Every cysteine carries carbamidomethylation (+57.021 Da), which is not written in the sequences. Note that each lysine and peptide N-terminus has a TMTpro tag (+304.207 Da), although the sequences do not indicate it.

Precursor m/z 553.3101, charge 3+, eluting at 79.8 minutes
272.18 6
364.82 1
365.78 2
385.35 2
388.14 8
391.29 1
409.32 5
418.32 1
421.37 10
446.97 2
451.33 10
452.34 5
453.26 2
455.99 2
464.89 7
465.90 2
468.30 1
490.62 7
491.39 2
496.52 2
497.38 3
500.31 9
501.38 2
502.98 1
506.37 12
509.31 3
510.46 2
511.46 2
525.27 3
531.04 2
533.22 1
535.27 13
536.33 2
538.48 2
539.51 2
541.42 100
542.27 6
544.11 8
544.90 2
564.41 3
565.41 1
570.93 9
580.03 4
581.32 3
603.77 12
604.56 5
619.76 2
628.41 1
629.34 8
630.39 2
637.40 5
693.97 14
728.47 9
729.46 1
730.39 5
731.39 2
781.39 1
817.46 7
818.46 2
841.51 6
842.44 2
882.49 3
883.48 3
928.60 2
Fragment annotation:
* 272.18 = y2
* 409.32 = y7(2+)
* 421.37 = b4(2+)
* 464.89 = b5(2+)
* 500.31 = y4
* 501.38 = y4 iso1
* 506.37 = b6-H2O(2+)
* 539.51 = y9(2+)
* 570.93 = b7-H2O(2+)
* 580.03 = b7(2+)
* 581.32 = b2
* 629.34 = y5
* 630.39 = y5 iso1
* 637.40 = b8(2+)
* 693.97 = b9(2+)
* 728.47 = b3
* 729.46 = b3 iso1
* 730.39 = y6
* 731.39 = y6 iso1
* 817.46 = y7
* 818.46 = y7 iso1
* 841.51 = b4
* 842.44 = b4 iso1
* 928.60 = b5
Call: IYFLSTEDLPR
Confidence: probable
Mods: only the fixed ones; Formula: C71[13C]7H121N15[15N]2O22; Precursor mass error: +2.2 ppm; Matched intensity: 36%; Organism: Homo sapiens; Precursor neutral mass: 1656.908 Da; Order not fixed by the main ion series: I1-Y2, P10-R11

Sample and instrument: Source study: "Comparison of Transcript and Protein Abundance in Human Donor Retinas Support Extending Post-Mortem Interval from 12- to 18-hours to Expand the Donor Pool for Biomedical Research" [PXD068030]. The material is from Homo sapiens. The sample: material: retina (macular punch inferior to fovea); mixed in multiplex: post-mortem interval 12 h and 18 h, 7 donors; fraction: high pH fraction 30% acetonitrile. Peptides were produced with trypsin as the protease. Instrument and fragmentation method: Orbitrap Eclipse, CID. MS2 resolution: low (0.5 m/z tolerance).